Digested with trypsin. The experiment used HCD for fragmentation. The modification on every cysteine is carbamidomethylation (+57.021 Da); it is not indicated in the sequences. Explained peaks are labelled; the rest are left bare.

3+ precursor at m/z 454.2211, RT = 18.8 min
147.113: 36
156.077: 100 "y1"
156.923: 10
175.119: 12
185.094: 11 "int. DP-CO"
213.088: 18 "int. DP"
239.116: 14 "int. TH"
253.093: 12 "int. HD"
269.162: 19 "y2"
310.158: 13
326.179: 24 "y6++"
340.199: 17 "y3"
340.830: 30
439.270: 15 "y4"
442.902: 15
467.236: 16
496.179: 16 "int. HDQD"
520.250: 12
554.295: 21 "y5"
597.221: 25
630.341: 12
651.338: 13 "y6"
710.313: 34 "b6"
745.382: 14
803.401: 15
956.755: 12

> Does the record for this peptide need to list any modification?
No, none to report.

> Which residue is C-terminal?
Histidine (H).

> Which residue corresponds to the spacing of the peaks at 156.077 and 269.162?
Difference 113.085, in line with leucine or isoleucine (L/I) (residue mass 113.084).

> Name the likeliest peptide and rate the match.
LTHDQDPDVALH, very strong

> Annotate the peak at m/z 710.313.
The ion b6 gives the peak at m/z 710.313; it corresponds to the first 6 residues (LTHDQD), charge 1+.

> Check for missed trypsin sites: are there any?
Zero.